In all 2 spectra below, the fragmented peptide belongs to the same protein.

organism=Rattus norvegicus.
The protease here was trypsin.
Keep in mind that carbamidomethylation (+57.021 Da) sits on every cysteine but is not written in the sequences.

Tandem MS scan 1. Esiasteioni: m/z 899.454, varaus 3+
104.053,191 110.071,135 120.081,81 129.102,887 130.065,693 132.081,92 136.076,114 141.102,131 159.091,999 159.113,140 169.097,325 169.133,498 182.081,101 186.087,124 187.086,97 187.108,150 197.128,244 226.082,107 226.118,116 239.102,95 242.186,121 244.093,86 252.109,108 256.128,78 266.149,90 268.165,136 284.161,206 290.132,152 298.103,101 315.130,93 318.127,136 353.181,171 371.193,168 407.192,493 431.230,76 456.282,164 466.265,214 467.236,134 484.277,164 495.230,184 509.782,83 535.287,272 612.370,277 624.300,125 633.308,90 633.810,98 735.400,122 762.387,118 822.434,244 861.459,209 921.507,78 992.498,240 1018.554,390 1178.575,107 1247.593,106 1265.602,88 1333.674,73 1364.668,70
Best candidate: DKNHPAVVMWSVANEPVSSLKPAGY - 0.99
Peak identities:
104.053,imm(M)
110.071,imm(H)
136.076,imm(Y)
141.102,internal PA-28
159.091,imm(W)
159.113,internal SV-28
169.097,internal PA
169.133,internal PV-28
182.081,y1
186.087,internal AN
187.108,internal SV
197.128,internal PV
226.082,internal NE-18
226.118,b2-18
239.102,y2
242.186,internal LK
244.093,internal NE
252.109,internal NH
266.149,internal PVS-18
268.165,internal PAV
284.161,internal PVS
290.132,internal MW-28
315.130,internal ANE
318.127,internal MW
371.193,internal PVSS
407.192,y4
431.230,b8^2
467.236,a4
484.277,internal PVSSL
495.230,b4
509.782,y10^2
535.287,y5
612.370,internal PVSSLK
624.300,b11-18^2
633.308,b11^2
633.810,b11^2 M+1
735.400,y7
762.387,b7
822.434,y8
861.459,b8
921.507,y9
992.498,b9
1018.554,y10
1178.575,b10
1247.593,b11-18
1265.602,b11
1364.668,b12

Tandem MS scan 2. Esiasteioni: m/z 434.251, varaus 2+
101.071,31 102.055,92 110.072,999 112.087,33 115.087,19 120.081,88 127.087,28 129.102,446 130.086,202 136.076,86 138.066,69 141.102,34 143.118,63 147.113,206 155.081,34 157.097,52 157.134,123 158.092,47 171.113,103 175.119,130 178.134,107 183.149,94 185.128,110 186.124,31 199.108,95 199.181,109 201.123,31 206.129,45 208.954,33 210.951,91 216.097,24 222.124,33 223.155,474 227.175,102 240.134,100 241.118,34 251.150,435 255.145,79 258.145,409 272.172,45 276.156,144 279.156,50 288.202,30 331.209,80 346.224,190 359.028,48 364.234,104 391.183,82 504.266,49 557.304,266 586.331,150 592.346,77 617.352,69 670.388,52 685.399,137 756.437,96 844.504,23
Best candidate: HLILDEK - 0.98
Peak identities:
102.055,imm(E)
110.072,imm(H)
129.102,y1-18
130.086,y1-17
147.113,y1
199.181,internal LI-28
223.155,a2
227.175,internal LI
251.150,b2
258.145,y2-18
276.156,y2
346.224,b3-18
364.234,b3
391.183,y3
504.266,y4
592.346,b5
617.352,y5

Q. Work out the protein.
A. Beta-glucuronidase (Gusb, P06760).

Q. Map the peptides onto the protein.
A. DKNHPAVVMWSVANEPVSSLKPAGY (433-457), HLILDEK (566-572).

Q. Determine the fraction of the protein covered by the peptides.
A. A total of 32 of 648 residues (5%).